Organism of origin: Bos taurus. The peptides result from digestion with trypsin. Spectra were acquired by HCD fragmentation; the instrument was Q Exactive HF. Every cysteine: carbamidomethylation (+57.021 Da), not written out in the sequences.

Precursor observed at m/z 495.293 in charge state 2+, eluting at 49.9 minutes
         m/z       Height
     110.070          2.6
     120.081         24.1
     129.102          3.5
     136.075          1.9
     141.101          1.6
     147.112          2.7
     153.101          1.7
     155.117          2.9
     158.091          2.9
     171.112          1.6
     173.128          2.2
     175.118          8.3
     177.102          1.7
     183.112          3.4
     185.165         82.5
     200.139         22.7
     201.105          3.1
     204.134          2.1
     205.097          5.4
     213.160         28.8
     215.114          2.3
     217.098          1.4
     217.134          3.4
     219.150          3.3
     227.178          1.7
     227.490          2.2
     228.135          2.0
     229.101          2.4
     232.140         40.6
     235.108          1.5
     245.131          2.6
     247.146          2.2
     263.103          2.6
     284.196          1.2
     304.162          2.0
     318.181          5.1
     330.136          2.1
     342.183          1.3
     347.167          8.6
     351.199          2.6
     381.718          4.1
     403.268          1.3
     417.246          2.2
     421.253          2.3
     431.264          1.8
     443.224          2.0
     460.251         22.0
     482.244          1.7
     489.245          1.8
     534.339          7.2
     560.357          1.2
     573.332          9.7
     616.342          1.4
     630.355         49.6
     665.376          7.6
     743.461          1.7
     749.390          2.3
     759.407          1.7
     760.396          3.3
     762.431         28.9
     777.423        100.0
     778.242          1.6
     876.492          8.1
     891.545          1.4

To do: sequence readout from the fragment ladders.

The precursor m/z of 495.293 at charge 2+ translates to a neutral mass of 988.571 Da.

We read the y series from the C-terminus, starting from water plus a proton (19.018):
y1 175.118: +156.100 = R
y2 232.140: +57.022 = G
y3 347.167: +115.027 = a gap consistent with D
y4 460.251: +113.084 = L/I
y5 573.332: +113.081 = L/I
y6 630.355: +57.023 = G
y7 777.423: +147.068 = F
y8 876.492: +99.069 = V
Intact peptide (MH+) less the final y ion: 113.09 = L/I

b series, read from the N-terminus, beginning at a proton (1.007):
b2 213.160: +212.153 = a gap, perhaps L/I + V
b4 417.246: +204.086 = a gap, perhaps F + G

Together the steps give LVFGLL[gap 115.027]GR, with each open stretch written as its mass. Read L as L or I.

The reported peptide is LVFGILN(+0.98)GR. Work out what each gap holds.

115.027 = N(+0.98) (calculated 115.027)
The whole peptide comes to 988.571 Da, against 988.571 measured.

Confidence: high, 99%
Assignments: 175.118 (y1); 232.140 (y2); 347.167 (y3); 460.251 (y4); 573.332 (y5); 630.355 (y6); 777.423 (y7); 876.492 (y8); 213.160 (b2); 417.246 (b4); 158.091 (y1-NH3); 215.114 (y2-NH3); 330.136 (y3-NH3); 443.224 (y4-NH3); 760.396 (y7-NH3); 185.165 (a2); 171.112 (internal GI); 177.102 (internal FG-CO); 205.097 (internal FG); 219.150 (internal VF-CO); 247.146 (internal VF); 284.196 (internal GIL); 304.162 (internal VFG); 318.181 (internal FGI); 431.264 (internal FGIL); 120.081 (immonium F)